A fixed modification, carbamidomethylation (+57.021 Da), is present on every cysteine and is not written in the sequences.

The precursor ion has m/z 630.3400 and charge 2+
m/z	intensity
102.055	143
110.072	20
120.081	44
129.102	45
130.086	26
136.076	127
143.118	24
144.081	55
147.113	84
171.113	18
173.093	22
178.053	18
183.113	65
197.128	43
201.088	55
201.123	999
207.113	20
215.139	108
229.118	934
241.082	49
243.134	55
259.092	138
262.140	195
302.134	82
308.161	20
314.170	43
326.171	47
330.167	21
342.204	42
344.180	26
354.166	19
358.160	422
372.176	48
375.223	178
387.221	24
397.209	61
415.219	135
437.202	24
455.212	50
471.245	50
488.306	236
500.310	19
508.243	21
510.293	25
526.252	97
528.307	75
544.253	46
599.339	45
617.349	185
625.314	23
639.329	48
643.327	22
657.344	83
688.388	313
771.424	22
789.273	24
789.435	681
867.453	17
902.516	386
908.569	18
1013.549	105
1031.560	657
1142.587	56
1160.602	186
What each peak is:
y1 +K 147.113
y2 +D 262.140
y3 +L 375.223
y4 +L 488.306
y5 +E 617.349
y6 +A 688.388
y7 +T 789.435
y8 +L 902.516
y9 +E 1031.560
y10 +E 1160.602
b2 +VE 229.118
b3 +E 358.160
b4 +L 471.245
b6 +TA 643.327
y1-H2O 129.102
y1-NH3 130.086
y5-H2O 599.339
y7-H2O 771.424
y9-H2O 1013.549
y10-H2O 1142.587
b6-H2O 625.314
a2 201.123
a3 330.167
int. TA 173.093
int. LT-H2O 197.128
int. AE 201.088
int. LT 215.139
int. EE-H2O 241.082
int. EL 243.134
int. EE 259.092
int. TAE 302.134
int. AEL 314.170
int. ELT-H2O 326.171
int. LLD 342.204
int. ELT 344.180
int. EEL-H2O 354.166
int. EEL 372.176
int. ELTA 415.219
imm. E 102.055
First choice: VEELTAELLDK
How sure: almost certain, 99%
Could also be: n/a
Explained intensity: 87%; Bonds covered: 10 of 10; Protein match: Cytochrome P450 (RAM_03255, A0A9R0NR85); Residues: 131-141; Measured neutral mass: 1258.665 Da; Residues the ladder does not order: none

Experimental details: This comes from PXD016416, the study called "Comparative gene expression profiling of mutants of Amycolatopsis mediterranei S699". The biological source of the sample is Amycolatopsis mediterranei S699. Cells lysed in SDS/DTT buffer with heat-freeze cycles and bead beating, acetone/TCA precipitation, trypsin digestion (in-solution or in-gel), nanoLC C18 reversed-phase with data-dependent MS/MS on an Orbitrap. Proteolytic enzyme: trypsin. MS used: Q Exactive.